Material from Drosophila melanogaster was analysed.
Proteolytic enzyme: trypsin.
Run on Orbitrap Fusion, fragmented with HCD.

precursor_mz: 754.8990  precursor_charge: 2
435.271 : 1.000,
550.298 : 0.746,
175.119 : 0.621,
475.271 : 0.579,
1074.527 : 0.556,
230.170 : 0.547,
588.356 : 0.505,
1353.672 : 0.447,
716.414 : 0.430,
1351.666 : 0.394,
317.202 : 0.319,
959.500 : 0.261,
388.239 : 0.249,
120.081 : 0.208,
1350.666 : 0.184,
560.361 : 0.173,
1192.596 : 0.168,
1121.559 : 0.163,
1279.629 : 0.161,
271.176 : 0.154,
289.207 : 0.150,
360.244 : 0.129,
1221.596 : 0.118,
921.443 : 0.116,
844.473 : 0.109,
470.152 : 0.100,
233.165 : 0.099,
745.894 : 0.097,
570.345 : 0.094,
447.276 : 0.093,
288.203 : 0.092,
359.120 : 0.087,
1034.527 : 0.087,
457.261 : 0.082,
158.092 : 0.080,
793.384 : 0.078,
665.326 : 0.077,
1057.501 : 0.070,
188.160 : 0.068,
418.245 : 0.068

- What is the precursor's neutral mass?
  A neutral mass of 1507.783 Da follows from (m/z − 1.00728) × 2.

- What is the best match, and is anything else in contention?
  (tmt)-SASIQQDDFIR
Match probability: 0.99

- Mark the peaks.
  imm. F at 120.08, y(1)-NH3 at 158.09, y(1) at 175.12, whole tag at 230.17, y(2)-NH3 at 271.18, y(2) at 288.20, a(1) at 289.21, b(1) at 317.20, int(QDD) at 359.12, a(2) at 360.24, b(2) at 388.24, y(3)-NH3 at 418.25, y(3) at 435.27, a(3) at 447.28, b(3)-H2O at 457.26, b(3) at 475.27, y(4) at 550.30, a(4) at 560.36, b(4)-H2O at 570.35, b(4) at 588.36, y(5) at 665.33, b(5) at 716.41, p-H2O^2 at 745.89, y(6) at 793.38, b(6) at 844.47, y(7) at 921.44, b(7) at 959.50, y(8) at 1034.53, b(8)-NH3 at 1057.50, b(8) at 1074.53, y(9) at 1121.56, y(10) at 1192.60, b(9) at 1221.60

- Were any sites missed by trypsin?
  No, none.

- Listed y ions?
  y1, y2, y3, y4, y5, y6, y7, y8, y9 and y10.

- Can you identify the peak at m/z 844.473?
  The peak at m/z 844.473 comes from b(6), that is, the first 6 residues (SASIQQ), charge 1+.

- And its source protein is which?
  Methionine--tRNA ligase, mitochondrial (MetRS-m, Q9VFL5), residues 101 to 111.